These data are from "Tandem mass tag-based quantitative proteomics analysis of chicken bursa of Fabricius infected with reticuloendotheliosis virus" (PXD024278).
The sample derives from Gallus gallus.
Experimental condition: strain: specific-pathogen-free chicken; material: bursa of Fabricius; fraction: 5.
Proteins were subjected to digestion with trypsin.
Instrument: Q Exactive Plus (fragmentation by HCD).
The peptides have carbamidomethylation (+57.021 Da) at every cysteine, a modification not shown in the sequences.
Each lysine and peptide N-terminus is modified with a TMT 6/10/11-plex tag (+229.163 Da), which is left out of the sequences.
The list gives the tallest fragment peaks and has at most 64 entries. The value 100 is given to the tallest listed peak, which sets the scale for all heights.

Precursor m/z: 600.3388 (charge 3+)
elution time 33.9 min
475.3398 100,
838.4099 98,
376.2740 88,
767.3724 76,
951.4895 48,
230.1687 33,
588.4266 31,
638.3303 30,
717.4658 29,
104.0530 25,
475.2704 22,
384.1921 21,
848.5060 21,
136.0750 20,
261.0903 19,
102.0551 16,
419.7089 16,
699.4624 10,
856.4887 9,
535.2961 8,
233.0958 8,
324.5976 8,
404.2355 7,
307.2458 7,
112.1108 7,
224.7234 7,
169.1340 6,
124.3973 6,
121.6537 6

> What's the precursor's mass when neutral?
1797.995 Da, obtained as 3 × (m/z − 1.00728).

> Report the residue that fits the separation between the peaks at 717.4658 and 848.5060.
The gap equals 131.0402 and corresponds to methionine (M), which has a residue mass of 131.0405.

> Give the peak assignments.
y1 +K at 376.27; y2 +V at 475.34; y3 +I at 588.43; y4 +E at 717.47; y5 +M at 848.51; b2 +SS at 404.24; b3 +A at 475.27; b4 +Y at 638.33; b5 +E at 767.37; b6 +A at 838.41; b7 +L at 951.49; y4-H2O at 699.46; int ME-CO at 233.10; int ME at 261.09; Imm-E at 102.06; Imm-M at 104.05; Imm-Y at 136.08; whole tag at 230.17

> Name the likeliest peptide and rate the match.
SSAYEALMEIVK
Chance of being right: 99%

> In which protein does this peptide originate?
Karyopherin subunit beta 1 (KPNB1, A0A8V0ZPQ5), residues 526 to 537.

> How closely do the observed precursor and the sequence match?
The m/z calculates to 600.3390, so the error is -0.4 ppm.

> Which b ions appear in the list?
b2, b3, b4, b5, b6 and b7.

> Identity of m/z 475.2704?
The ion b3 gives the peak at m/z 475.2704; it corresponds to the first 3 residues (SSA), charge 1+.